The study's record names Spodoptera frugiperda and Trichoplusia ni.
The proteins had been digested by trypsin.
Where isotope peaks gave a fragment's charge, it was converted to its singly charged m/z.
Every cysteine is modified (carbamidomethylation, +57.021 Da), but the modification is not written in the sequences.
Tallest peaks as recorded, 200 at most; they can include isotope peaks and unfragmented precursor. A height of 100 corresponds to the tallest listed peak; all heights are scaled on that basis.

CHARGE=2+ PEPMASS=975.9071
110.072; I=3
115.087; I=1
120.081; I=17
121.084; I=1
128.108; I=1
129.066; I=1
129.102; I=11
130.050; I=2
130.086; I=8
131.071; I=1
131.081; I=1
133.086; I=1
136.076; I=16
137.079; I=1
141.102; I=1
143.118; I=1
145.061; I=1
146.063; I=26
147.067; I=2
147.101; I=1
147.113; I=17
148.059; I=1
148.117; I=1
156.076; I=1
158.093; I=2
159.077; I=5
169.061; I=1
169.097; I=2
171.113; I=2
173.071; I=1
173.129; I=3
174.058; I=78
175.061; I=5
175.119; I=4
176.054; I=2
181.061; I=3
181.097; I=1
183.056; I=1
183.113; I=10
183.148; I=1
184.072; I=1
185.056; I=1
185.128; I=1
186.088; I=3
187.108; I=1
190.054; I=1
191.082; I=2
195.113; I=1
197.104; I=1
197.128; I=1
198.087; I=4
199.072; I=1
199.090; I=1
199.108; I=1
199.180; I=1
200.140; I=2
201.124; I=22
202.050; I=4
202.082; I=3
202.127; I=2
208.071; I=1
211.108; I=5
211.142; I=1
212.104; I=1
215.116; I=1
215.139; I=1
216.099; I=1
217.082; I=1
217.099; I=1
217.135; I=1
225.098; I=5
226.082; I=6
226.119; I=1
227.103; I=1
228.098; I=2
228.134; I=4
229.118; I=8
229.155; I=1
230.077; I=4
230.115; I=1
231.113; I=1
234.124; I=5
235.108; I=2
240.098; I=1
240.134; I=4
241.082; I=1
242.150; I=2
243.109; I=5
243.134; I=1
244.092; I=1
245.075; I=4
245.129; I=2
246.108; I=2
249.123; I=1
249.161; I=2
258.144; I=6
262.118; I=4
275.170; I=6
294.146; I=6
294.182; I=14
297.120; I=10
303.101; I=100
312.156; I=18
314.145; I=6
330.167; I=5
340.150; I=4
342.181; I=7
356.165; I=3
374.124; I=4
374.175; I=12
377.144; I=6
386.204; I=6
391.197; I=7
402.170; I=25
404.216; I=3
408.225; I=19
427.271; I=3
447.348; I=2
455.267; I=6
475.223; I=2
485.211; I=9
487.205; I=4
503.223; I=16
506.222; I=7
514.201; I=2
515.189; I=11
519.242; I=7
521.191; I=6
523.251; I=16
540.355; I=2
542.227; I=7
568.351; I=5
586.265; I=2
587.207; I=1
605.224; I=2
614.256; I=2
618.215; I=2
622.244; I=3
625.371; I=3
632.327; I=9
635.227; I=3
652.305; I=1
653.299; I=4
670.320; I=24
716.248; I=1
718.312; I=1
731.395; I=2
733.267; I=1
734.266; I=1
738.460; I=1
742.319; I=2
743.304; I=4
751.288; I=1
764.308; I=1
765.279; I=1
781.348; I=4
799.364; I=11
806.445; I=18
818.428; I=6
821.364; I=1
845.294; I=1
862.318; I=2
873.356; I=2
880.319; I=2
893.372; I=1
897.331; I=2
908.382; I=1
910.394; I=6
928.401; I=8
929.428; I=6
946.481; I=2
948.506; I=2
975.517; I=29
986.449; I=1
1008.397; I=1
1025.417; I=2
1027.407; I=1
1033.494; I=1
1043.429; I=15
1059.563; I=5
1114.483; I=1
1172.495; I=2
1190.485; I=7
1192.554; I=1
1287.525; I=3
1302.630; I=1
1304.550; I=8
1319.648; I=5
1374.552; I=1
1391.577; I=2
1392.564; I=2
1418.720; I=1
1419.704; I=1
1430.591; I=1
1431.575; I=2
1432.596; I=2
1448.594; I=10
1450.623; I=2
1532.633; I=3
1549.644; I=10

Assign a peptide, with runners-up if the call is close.
[+42.0106]-MEVTGSNFDEEFDNFK (confident)

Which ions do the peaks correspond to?
F immonium = 120.08; F immonium isotope = 121.08; y1-H2O = 129.10; y1-NH3 = 130.09; internal TG-CO = 131.08; internal GS = 145.06; a1 = 146.06; a1 isotope = 147.07; y1 = 147.11; y1 isotope = 148.12; internal TG = 159.08; internal VT-CO = 173.13; b1 = 174.06; b1 isotope = 175.06; internal VT-H2O = 183.11; internal SN-H2O = 184.07; internal VT = 201.12; internal SN = 202.08; internal VT isotope = 202.13; internal EV-H2O = 211.11; internal DE-CO = 217.08; internal TGS-H2O = 228.10; internal EV = 229.12; internal DN = 230.08; internal NF-CO = 234.12; internal VTG-H2O = 240.13; internal DE = 245.08; internal TGS = 246.11; internal VTG = 258.14; internal NF = 262.12; y2 = 294.18; b2 = 303.10; internal EVT-H2O = 312.16; internal EVT = 330.17; a3 = 374.18; internal NFD = 377.14; y3-NH3 = 391.20; b3 = 402.17; y3 = 408.23; b4-H2O = 485.21; y4-NH3 = 506.22; internal FDEE = 521.19; y4 = 523.25; b5-H2O = 542.23; y5-H2O = 652.31; y5-NH3 = 653.30; y5 = 670.32; b7-H2O = 743.30; y6-H2O = 781.35; y6 = 799.36; b8 = 908.38; y7-H2O = 910.39; y7 = 928.40; y8-H2O = 1025.42; y8 = 1043.43; y9-H2O = 1172.50; y10-NH3 = 1287.53; y10 = 1304.55; y11-NH3 = 1374.55; y11 = 1391.58; y12-H2O = 1430.59; y12-NH3 = 1431.58; y12 = 1448.59; y13 = 1549.64

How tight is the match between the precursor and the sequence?
A theoretical m/z of 975.9067 puts the error at +0.4 ppm.

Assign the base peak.
You are looking at b2 at m/z 303.101, which corresponds to the first 2 residues (ME), charge 1+.

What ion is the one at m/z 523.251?
The m/z 523.251 peak is y4, meaning the last 4 residues (DNFK), charge 1+.

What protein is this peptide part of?
Pre-piRNA 3'-exonuclease trimmer (LOC118266766, A0A9R0EII9, Spodoptera frugiperda), residues 1 to 16; it is shared, with other genes numbering 1.